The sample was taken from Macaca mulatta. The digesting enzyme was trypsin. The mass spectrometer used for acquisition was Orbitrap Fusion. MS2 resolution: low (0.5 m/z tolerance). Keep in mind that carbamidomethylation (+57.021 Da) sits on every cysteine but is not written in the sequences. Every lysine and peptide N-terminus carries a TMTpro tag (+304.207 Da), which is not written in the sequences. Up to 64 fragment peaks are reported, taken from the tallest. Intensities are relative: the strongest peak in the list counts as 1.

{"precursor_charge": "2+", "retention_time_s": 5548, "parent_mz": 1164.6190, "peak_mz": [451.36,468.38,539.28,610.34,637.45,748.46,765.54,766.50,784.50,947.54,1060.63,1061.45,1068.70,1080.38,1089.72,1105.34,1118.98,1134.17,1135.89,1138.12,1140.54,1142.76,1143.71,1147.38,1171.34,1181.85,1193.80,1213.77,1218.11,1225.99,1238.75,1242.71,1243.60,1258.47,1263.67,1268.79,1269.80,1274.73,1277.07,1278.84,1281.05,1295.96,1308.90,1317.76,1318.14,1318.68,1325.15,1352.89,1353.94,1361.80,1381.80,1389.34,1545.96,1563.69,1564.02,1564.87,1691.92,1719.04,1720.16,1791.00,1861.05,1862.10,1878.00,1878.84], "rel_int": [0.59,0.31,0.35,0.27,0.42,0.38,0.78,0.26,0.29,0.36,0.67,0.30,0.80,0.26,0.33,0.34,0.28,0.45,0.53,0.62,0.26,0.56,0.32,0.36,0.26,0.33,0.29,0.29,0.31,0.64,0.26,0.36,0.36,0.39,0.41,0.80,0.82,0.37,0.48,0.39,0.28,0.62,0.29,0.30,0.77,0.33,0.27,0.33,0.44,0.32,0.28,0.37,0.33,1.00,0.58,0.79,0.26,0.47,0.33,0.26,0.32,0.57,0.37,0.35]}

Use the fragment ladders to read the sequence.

The neutral mass calculated from the precursor m/z 1164.6190 and charge 2+ is 2327.223 Da.

y ions, from the C-terminus, starting at water plus a proton (19.018):
y1 451.36: +432.34 = K(+304.21)
y2 637.45: +186.09 = W
y3 765.54: +128.09 = Q
y 1068.70: +303.16 = a mass that would fit F + R, or M(+15.99) + R
y 1181.85: +113.15 = L/I
y 1268.79: +86.94 = S
y 1381.80: +113.01 = L/I
y 1719.04: +337.24 = unidentified residues
y 1861.05: +142.01 = a mass that would fit A + A
End of the y ladder to MH+: 467.18 = Y with the terminal +304.21

b series | from N-terminus | start H+ (1.007):
b1 468.38: +467.37 = Y with the terminal +304.21
b2 539.28: +70.90 = A
b3 610.34: +71.06 = A
b5 784.50: +174.16 = a mass that would fit S + S
b6 947.54: +163.04 = Y
b7 1060.63: +113.09 = L/I
b 1361.80: +301.17 = a mass that would fit D + W
b 1691.92: +330.12 = unidentified residues
b 1878.00: +186.08 = W
How far from the last b ion to MH+ minus water? 432.22 = K(+304.21)

Between the cleavages of b 1361.80 and y 1068.70, by the precursor mass: 101.26 = T
Between the cleavages of b 1361.80 and y 765.54, by the precursor mass: 201.90 = a mass that would fit A + M, or D + S, or T + T

Together the steps give YAA(174.16 Da)YLSLT(201.90 Da)QWK, with each open stretch written as its mass. Any L could be I.

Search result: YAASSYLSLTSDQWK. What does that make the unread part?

174.16 Da is SS, whose residues add up to 174.064.
201.90 Da is SD, whose residues add up to 202.059.
Peptide mass: 2327.229 Da (calculated).

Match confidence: high, 99%
Assignments: 451.36 is y1, 637.45 is y2, 765.54 is y3, 1068.70 is y6, 1181.85 is y7, 1268.79 is y8, 1381.80 is y9, 1719.04 is y12, 1861.05 is y14, 468.38 is b1, 539.28 is b2, 610.34 is b3, 784.50 is b5, 947.54 is b6, 1060.63 is b7, 1361.80 is b10, 1691.92 is b13, 1878.00 is b14, 1242.71 is b9-H2O, 1061.45 is b7 M+1, 1720.16 is y12 M+1, 1878.84 is b14 M+1